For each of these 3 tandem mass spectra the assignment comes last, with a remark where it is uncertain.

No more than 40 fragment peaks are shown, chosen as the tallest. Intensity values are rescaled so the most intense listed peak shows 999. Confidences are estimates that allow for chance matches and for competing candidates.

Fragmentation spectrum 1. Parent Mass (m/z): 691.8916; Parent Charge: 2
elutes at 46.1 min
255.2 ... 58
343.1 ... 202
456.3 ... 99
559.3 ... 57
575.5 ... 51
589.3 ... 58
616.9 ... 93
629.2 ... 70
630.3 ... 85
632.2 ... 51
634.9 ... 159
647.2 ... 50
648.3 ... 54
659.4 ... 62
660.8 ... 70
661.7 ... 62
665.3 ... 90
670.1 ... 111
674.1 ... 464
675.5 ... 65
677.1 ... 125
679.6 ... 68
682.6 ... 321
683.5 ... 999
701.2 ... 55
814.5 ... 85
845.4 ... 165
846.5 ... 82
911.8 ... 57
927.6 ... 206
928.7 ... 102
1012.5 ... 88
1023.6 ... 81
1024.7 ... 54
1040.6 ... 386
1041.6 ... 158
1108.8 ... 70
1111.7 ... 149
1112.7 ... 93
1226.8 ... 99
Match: RGLELLAASEAPR, probability 99%
Peak identities:
255.2  y2-NH3
343.1  y3
456.3  b4
559.3  y5
630.3  y6
701.2  y7
814.5  y8
911.8  b9
927.6  y9
928.7  y9+i
1012.5  a10
1023.6  b10-NH3
1024.7  b10-NH3+i
1040.6  b10
1041.6  b10+i
1111.7  b11
1112.7  b11+i
1226.8  y12

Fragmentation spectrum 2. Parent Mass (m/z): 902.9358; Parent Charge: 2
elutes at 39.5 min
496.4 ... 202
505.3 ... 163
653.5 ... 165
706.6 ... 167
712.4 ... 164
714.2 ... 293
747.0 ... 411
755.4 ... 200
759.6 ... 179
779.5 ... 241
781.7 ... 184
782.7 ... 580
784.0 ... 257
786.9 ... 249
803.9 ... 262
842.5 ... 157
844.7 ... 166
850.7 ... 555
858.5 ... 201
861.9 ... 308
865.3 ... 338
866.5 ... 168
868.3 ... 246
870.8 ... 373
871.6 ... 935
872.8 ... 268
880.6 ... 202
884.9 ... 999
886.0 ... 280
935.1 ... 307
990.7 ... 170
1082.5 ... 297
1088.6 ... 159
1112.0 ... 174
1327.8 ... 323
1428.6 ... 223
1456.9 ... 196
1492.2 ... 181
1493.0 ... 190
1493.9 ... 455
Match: IKAPQDVAM[Oxidation]EDLEDKS, probability 90%
Peak identities:
653.5  b6
706.6  y6
747.0  y13^2
782.7  y14^2
850.7  b15^2
1082.5  b10-NH3
1327.8  b12
1456.9  b13

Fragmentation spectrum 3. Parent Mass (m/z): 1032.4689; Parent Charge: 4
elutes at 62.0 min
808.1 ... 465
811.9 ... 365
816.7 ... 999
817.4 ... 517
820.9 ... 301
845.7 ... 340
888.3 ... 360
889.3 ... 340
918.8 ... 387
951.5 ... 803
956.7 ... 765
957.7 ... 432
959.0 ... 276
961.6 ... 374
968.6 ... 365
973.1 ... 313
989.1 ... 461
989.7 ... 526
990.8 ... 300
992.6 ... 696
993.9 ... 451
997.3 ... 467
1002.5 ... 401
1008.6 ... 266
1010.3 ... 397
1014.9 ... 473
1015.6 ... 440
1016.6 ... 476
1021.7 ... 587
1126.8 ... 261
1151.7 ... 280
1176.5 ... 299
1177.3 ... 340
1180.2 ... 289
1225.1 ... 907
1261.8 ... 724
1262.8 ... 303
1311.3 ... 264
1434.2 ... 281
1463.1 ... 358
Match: unknown

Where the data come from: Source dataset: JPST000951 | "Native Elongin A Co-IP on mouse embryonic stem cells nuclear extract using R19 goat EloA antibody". organism=Mus musculus. Nuclear extract IP with goat anti-EloA (R-19) on protein G beads; SDS-PAGE, 5 gel sections, in-gel trypsin digestion; C18 reverse-phase nanoLC, LTQ Orbitrap Velos Pro; Sequest search, 1% FDR. Sample details: strain: embryonic stem cells; material: nuclear extract; genotype: wild type; treatment: anti-Elongin A antibody pull-down; extract: co-immunoprecipitation, in-gel trypsin digest. enzyme=trypsin. Run on LTQ Orbitrap Velos, fragmented with CID. Low-resolution MS/MS; allow 0.5 m/z on fragment masses.